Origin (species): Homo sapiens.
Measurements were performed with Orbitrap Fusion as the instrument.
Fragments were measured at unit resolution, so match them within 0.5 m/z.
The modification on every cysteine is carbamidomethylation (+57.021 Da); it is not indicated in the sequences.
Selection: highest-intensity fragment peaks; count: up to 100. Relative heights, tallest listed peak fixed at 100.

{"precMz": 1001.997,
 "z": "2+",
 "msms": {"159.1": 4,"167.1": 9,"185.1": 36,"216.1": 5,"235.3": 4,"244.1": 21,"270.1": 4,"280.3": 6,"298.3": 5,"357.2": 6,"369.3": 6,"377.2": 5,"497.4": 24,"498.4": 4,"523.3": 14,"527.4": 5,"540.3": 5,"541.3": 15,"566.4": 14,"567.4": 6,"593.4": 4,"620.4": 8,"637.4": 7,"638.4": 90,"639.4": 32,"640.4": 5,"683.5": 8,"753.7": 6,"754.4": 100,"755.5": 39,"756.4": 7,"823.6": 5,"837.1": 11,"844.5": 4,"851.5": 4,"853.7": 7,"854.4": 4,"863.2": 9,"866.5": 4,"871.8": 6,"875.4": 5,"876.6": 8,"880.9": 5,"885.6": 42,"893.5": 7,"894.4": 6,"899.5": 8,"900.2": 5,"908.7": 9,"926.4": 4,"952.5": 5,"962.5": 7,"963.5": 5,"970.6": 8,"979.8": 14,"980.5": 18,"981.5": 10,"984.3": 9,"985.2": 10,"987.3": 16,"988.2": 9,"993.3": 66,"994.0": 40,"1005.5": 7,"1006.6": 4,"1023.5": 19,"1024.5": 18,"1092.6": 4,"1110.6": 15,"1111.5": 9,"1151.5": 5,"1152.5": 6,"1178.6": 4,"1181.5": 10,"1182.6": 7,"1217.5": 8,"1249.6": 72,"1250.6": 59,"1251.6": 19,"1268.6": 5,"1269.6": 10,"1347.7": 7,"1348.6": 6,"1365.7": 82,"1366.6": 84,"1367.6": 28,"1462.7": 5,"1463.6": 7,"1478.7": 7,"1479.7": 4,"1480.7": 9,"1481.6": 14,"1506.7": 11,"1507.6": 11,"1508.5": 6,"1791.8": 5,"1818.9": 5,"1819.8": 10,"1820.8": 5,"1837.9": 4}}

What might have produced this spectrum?
GWLR(+10.01)DPSASPGDAGEQAIR(+10.01) [very strong]

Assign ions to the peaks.
159.1 is W immonium; 167.1 is y1-H2O; 185.1 is y1; 216.1 is a2; 244.1 is b2; 280.3 is y2-H2O; 298.3 is y2; 357.2 is b3; 369.3 is y3; 497.4 is y4; 498.4 is y4 iso1; 523.3 is b4; 620.4 is b5-H2O; 638.4 is b5; 639.4 is b5 iso1; 683.5 is y6 or y14 2+; 754.4 is y7; 755.5 is y7 iso1; 851.5 is y8-H2O; 875.4 is b8-H2O; 893.5 is b8; 926.4 is y9; 952.5 is a9; 962.5 is b9-H2O; 980.5 is b9; 981.5 is b9 iso1; 993.3 is precursor-H2O 2+; 1005.5 is y10-H2O; 1023.5 is y10; 1092.6 is y11-H2O; 1110.6 is y11; 1111.5 is y11 iso1; 1181.5 is y12; 1182.6 is y12 iso1; 1249.6 is b12; 1250.6 is b12 iso1; 1268.6 is y13; 1347.7 is y14-H2O; 1365.7 is y14; 1366.6 is y14 iso1; 1462.7 is y15-H2O; 1478.7 is a15; 1480.7 is y15; 1506.7 is b15; 1507.6 is b15 iso1; 1818.9 is b18

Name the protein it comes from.
Vinculin (VCL, P18206), residues 282 to 300.